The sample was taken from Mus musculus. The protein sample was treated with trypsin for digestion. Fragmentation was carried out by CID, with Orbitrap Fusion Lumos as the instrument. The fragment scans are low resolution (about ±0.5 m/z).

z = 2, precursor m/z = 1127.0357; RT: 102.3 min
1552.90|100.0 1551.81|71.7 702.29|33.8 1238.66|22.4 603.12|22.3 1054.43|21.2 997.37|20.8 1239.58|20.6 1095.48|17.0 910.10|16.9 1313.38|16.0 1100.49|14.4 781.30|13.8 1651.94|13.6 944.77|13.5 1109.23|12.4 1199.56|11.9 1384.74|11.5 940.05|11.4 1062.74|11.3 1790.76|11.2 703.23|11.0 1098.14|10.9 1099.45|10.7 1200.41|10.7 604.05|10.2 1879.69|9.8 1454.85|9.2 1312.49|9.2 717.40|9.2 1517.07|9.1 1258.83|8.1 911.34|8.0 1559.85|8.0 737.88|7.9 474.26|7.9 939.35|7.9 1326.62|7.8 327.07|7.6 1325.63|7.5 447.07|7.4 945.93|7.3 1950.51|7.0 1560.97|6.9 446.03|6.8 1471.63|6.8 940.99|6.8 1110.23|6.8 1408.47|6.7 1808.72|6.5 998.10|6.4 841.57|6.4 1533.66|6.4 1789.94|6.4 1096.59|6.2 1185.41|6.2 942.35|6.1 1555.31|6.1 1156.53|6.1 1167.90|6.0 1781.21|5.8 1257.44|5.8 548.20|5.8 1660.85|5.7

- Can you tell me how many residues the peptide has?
  It contains 22 residues.

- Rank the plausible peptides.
  (ac)-AAAAFEVPAALTTSESTM(ox)AAER (prob. 99%)

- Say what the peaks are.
  b4+ (327.07) | b5+ (474.26) | b6+ (603.12) | b6+ isotope (604.05) | b7+ (702.29) | b7+ isotope (703.23) | y7+ or b8-H2O+ (781.30) | y8+ (910.10) | y9+ (997.37) | b11+ (1054.43) | y10+ (1098.14) | y11+ (1199.56) | y11+ isotope (1200.41) | b13-H2O+ (1238.66) | b13-H2O+ isotope (1239.58) | y12+ (1312.49) | b14-H2O+ (1325.63) | b14-NH3+ (1326.62) | y14+ or b15-H2O+ (1454.85) | y15-H2O+ (1533.66) | y15+ (1551.81) | b16+ (1559.85) | b16+ isotope (1560.97) | b17+ (1660.85) | b18-H2O+ (1789.94)

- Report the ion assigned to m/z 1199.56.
  Peak m/z 1199.56 -> y11+: the last 11 residues (TTSESTMAAER), charge 1+.

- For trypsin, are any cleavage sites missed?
  No, none.

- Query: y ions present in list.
  y8, y9, y10, y11, y12 and y15.

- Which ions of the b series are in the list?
  b4, b5, b6, b7, b11, b16 and b17.